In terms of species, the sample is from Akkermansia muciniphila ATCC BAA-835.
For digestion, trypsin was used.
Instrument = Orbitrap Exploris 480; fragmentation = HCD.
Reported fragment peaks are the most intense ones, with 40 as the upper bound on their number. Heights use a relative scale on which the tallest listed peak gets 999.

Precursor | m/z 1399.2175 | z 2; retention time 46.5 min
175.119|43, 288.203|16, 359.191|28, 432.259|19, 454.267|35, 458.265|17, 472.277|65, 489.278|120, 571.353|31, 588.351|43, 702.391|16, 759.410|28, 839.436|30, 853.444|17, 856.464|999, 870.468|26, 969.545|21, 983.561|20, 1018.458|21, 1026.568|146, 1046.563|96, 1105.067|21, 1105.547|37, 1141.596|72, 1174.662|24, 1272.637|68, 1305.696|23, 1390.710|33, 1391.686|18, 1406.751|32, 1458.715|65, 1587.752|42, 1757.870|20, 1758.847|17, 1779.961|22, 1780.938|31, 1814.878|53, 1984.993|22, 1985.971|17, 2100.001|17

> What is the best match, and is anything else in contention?
LVSTAVQNGLGGLEWMDGIPGNVGGSLR (prob. 0.99)

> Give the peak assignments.
| m/z | ion |
|---|---|
| 175.119 | y(1) |
| 288.203 | y(2) |
| 359.191 | int. VSTA |
| 432.259 | y(4) |
| 454.267 | b(5)-H2O |
| 472.277 | b(5) |
| 489.278 | y(5) |
| 588.351 | y(6) |
| 702.391 | y(7) |
| 759.410 | y(8) |
| 839.436 | y(9)-NH3 |
| 853.444 | b(9)-NH3 |
| 856.464 | y(9) |
| 870.468 | b(9) |
| 969.545 | y(10) |
| 983.561 | b(10) |
| 1026.568 | y(11) |
| 1105.547 | y(22)-NH3 2+ |
| 1141.596 | y(12) |
| 1272.637 | y(13) |
| 1390.710 | precursor-NH3 2+ |
| 1458.715 | y(14) |
| 1587.752 | y(15) |
| 1757.870 | y(17) |
| 1814.878 | y(18) |
| 1984.993 | y(20) |

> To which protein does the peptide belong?
Multifunctional fusion protein (murB, B2UPW2), residues 570 to 597.

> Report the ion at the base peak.
m/z: 856.464 | Ion: y(9) | Description: the last 9 residues (PGNVGGSLR), charge 1+